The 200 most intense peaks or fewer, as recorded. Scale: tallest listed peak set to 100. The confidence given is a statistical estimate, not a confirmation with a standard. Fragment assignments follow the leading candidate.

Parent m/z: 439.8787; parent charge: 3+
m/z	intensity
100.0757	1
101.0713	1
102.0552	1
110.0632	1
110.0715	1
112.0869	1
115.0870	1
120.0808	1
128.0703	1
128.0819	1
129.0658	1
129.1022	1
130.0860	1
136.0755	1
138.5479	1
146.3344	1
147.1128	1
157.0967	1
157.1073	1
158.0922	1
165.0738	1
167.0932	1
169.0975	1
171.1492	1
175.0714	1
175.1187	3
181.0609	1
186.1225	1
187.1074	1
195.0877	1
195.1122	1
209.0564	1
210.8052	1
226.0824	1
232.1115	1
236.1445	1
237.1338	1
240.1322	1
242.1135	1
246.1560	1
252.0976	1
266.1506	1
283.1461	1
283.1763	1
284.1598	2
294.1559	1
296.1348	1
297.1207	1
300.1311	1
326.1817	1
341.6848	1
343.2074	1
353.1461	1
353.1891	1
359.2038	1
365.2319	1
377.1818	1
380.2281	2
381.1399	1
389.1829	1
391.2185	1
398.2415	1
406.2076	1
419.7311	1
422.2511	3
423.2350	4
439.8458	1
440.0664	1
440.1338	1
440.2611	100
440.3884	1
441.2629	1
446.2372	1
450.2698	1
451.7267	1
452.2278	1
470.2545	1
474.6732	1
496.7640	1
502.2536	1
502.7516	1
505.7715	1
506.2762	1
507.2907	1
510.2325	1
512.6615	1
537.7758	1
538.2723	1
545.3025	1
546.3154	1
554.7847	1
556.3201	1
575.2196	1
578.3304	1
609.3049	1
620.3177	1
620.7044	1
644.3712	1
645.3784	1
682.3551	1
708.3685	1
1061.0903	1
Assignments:
175.1187	y1 +R
510.2325	y4 +STM[Oxidation]
609.3049	y5 +V
708.3685	y6 +V
451.7267	y8++ +GH
502.2536	y9++ +T
537.7758	y10++ +A
157.1073	y1-H2O
158.0922	y1-NH3
359.2038	y3-CH4SO
446.2372	y4-CH4SO
545.3025	y5-CH4SO
644.3712	y6-CH4SO
419.7311	y8-CH4SO++
470.2545	y9-CH4SO++
505.7715	y10-CH4SO++
226.0824	b2-H2O
297.1207	b3-H2O
102.0552	a1
294.1559	internal GHV
296.1348	internal TGH
423.2350	internal HVVS
110.0715	imm(H)
112.0869	imm(R-NH3)
452.2278	y8++ M+1
502.7516	y9++ M+1
506.2762	y10-CH4SO++ M+1
538.2723	y10++ M+1
645.3784	y6-CH4SO M+1
Best match: ENATGHVVSTM[Oxidation]R
Confidence in the match: confident, 99%
Mods: oxidation on M11
Elemental formula: C52H88N18O20S
Bond coverage: 7 of 11
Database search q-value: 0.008
Order taken from the database: E1-N2, G5-H6, S9-M11

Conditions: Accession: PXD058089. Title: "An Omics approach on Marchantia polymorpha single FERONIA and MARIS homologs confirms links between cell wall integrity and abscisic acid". Species sampled: Marchantia polymorpha. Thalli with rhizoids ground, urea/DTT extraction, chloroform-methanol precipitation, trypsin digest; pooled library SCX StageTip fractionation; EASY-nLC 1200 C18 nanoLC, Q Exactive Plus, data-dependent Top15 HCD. Experimental condition: run type: fraction series; material: thallus with rhizoids; pooled conditions: Tak-1, Tak-2, Mpfer-1, Mpmri-1; extract: strong cation exchange fractionation; fraction: SCX fraction 7. The digest was prepared with trypsin. How were the spectra acquired? On Q Exactive Plus, using HCD.